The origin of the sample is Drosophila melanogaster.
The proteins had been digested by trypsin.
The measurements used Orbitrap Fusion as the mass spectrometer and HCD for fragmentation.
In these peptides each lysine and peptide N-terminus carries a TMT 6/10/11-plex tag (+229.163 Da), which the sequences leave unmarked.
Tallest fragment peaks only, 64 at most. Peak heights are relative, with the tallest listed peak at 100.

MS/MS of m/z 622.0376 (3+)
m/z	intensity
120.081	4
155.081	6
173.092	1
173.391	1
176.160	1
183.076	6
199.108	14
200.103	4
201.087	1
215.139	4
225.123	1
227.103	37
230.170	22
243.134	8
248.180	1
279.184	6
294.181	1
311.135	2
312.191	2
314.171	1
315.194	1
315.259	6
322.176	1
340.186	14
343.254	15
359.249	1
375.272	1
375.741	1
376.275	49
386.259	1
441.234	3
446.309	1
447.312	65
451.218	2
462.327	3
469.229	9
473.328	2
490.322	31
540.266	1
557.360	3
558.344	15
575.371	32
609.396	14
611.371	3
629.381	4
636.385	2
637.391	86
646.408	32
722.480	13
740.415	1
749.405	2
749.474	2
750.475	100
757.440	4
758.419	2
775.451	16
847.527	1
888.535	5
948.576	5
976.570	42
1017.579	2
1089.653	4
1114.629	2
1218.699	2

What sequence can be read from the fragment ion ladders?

Precursor record: m/z 622.0376 | charge 3+ | neutral mass 1863.091 Da.

Beginning at water plus a proton (19.018), read the y ions from the C-terminus:
y1 376.275: +357.257 = K(+229.16)
y2 447.312: +71.037 = A
y3 575.371: +128.059 = Q
y4 646.408: +71.037 = A
y5 775.451: +129.043 = E
y6 888.535: +113.084 = L/I
y7 1017.579: +129.044 = E
y8 1114.629: +97.050 = P
Delta (MH+ - last y): 749.47 = tentatively K(+229.16) + Y, after taking off the terminal +229.16, order unknown

Series: b; read from: N-terminus; start: a proton (1.007):
b1 343.254: +342.247 = L/I with the terminal +229.16
b2 490.322: +147.068 = F
b3 637.391: +147.069 = F
b4 750.475: +113.084 = L/I
b5 847.527: +97.052 = P
b6 976.570: +129.043 = E
b7 1089.653: +113.083 = L/I
b8 1218.699: +129.046 = E

For the matched peptide, IFFIPELEAQAK, the calculated mass is 1863.091 Da. The mass differences alone cannot distinguish L from I.

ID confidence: 0.99
Annotated peaks: 376.275 [y1], 447.312 [y2], 575.371 [y3], 646.408 [y4], 775.451 [y5], 888.535 [y6], 1017.579 [y7], 1114.629 [y8], 343.254 [b1], 490.322 [b2], 637.391 [b3], 750.475 [b4], 847.527 [b5], 976.570 [b6], 1089.653 [b7], 1218.699 [b8], 359.249 [y1-NH3], 557.360 [y3-H2O], 558.344 [y3-NH3], 629.381 [y4-NH3], 315.194 [y4-NH3^2], 757.440 [y5-H2O], 758.419 [y5-NH3], 315.259 [a1], 462.327 [a2], 609.396 [a3], 722.480 [a4], 948.576 [a6], 173.092 [EA-CO internal], 183.076 [EA-H2O internal], 199.108 [PE-CO internal], 200.103 [AQ internal], 201.087 [EA internal], 215.139 [EL-CO internal], 225.123 [EL-H2O internal], 227.103 [PE internal], 243.134 [EL internal], 314.171 [LEA internal], 322.176 [IPE-H2O internal], 340.186 [IPE internal], 469.229 [PELE internal], 540.266 [PELEA internal], 120.081 [immonium F], 230.170 [cleaved tag]